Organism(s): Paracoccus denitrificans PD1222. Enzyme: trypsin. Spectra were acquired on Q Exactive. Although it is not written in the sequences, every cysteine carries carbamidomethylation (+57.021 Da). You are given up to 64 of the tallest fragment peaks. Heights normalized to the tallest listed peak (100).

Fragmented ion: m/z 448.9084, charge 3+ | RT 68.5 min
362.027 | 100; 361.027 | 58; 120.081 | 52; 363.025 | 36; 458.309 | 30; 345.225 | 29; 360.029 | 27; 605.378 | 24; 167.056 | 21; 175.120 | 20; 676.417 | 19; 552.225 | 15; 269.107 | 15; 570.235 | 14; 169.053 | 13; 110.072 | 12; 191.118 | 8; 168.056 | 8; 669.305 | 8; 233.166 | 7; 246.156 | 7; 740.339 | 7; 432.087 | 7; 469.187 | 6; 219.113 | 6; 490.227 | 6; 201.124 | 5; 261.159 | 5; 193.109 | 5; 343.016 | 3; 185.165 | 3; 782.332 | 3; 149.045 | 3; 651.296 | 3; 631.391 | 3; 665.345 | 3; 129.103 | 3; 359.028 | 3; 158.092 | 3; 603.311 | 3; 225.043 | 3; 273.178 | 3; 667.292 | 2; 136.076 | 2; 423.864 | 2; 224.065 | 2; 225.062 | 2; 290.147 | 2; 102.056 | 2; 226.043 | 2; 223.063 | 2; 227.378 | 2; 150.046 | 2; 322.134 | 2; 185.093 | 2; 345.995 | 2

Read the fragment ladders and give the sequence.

The precursor m/z of 448.9084 at charge 3+ translates to a neutral mass of 1343.703 Da.

y series read C-terminus first; origin at water plus a proton (19.018):
y1 175.120: +156.102 = R
y2 246.156: +71.036 = A
y3 345.225: +99.069 = V
y4 458.309: +113.084 = L/I
y5 605.378: +147.069 = F
y6 676.417: +71.039 = A
Between the last y ion and the whole peptide (MH+): 668.29 = an unread stretch

The b series is read from the N-terminus and starts from a proton (1.007):
b2 269.107: +268.100 = a gap that could be H + M
b4 469.187: +200.080 = a gap that could be A + E
b5 570.235: +101.048 = T
b6 669.305: +99.070 = V
b7 740.339: +71.034 = A

What the steps support is <gap 268.100><gap 200.080>TVAFLVAR; they leave the rest open. L stands for leucine or isoleucine, which have the same mass.

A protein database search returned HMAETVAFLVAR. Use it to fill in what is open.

- HM: calculated 268.099, observed 268.100
- AE: calculated 200.080, observed 200.080
Calculated mass 1343.702 Da; observed 1343.703 Da.

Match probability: 99%
Peak labels:
  102.056 imm(E)
  110.072 imm(H)
  120.081 imm(F)
  158.092 y1-NH3
  175.120 y1
  191.118 int AF-CO
  201.124 int TV
  219.113 int AF
  233.166 int FL-CO
  246.156 y2
  261.159 int FL
  269.107 b2
  322.134 b3-H2O
  345.225 y3
  458.309 y4
  469.187 b4
  552.225 b5-H2O
  570.235 b5
  605.378 y5
  651.296 b6-H2O
  669.305 b6
  676.417 y6
  740.339 b7